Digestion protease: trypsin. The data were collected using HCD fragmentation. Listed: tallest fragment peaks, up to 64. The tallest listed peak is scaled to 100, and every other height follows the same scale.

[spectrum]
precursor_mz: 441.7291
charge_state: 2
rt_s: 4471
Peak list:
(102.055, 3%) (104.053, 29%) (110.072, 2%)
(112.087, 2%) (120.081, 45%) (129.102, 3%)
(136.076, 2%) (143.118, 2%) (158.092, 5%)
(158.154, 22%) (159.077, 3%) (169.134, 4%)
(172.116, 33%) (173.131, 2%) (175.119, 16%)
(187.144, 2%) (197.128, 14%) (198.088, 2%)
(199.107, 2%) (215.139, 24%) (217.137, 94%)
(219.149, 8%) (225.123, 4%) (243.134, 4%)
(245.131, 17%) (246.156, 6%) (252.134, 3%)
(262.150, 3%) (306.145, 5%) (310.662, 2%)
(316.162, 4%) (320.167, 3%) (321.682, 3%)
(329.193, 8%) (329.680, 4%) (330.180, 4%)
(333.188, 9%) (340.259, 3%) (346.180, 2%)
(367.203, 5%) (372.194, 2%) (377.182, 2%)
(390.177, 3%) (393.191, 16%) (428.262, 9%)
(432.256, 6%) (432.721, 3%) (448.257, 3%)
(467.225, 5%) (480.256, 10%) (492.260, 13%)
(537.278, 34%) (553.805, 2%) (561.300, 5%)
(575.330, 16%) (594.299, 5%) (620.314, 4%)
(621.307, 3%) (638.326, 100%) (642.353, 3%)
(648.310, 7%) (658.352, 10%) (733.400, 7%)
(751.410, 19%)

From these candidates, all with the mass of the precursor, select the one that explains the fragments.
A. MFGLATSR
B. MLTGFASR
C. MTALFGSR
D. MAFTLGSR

B (MLTGFASR). The b and y ion matches total 4 for A, 10 for B, 4 for C and 5 for D.

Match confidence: almost certain, 99%
Labelled peaks:
- 104.053: imm. M
- 112.087: imm. R-NH3
- 120.081: imm. F
- 158.092: y(1)-NH3
- 159.077: internal TG
- 175.119: y(1)
- 187.144: internal LT-CO
- 197.128: internal LT-H2O
- 215.139: internal LT
- 217.137: a(2)
- 245.131: b(2)
- 262.150: y(2)
- 306.145: internal TGF
- 310.662: y(6)-H2O^2+
- 316.162: y(3)-NH3
- 333.188: y(3)
- 346.180: b(3)
- 367.203: y(7)-H2O^2+
- 377.182: internal TGFA
- 432.721: parent-H2O^2+
- 480.256: y(4)
- 537.278: y(5)
- 620.314: y(6)-H2O
- 621.307: b(6)
- 638.326: y(6)
- 733.400: y(7)-H2O
- 751.410: y(7)